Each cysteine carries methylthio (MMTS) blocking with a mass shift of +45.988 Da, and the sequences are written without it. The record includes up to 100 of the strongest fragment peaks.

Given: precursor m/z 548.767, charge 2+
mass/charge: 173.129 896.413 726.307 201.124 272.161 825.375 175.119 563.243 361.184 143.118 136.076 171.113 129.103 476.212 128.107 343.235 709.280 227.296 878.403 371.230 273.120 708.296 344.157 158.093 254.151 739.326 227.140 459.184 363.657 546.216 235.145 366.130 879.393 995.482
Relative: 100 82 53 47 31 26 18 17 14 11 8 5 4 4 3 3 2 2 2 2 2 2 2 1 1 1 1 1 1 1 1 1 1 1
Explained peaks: 175.12 = y1; 361.18 = y3; 476.21 = y4; 563.24 = y5; 726.31 = y6; 363.66 = y6^2; 825.38 = y7; 896.41 = y8; 995.48 = y9; 201.12 = b2; 272.16 = b3; 371.23 = b4; 158.09 = y1-NH3; 273.12 = y2-NH3; 344.16 = y3-NH3; 459.18 = y4-NH3; 546.22 = y5-NH3; 708.30 = y6-H2O; 709.28 = y6-NH3; 878.40 = y8-H2O; 879.39 = y8-NH3; 254.15 = b3-H2O; 173.13 = a2; 343.24 = a4; 143.12 = internal VA-CO; 171.11 = internal VA; 366.13 = internal YSD; 136.08 = imm. Y
Sequence: TVAVYSDADR - very strong, 99%
Formula: C46H73N13O18
Cleavages seen: 8 of 9
Measured neutral mass: 1095.519 Da
Residues whose order the peaks leave open: A8-D9

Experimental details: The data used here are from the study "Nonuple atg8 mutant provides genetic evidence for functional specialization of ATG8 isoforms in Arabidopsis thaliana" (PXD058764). Sample from Arabidopsis thaliana. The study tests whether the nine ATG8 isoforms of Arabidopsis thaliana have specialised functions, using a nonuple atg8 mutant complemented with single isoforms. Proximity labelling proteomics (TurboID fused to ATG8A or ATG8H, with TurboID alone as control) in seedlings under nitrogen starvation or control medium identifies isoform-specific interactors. Recorded for this sample: strain: Col-0; material: seedlings, 7-day-old; extract: streptavidin pull-down of biotinylated proteins, on-bead trypsin digest. Protease: trypsin. The instrument in this experiment was Orbitrap Exploris 480; ions were fragmented by HCD.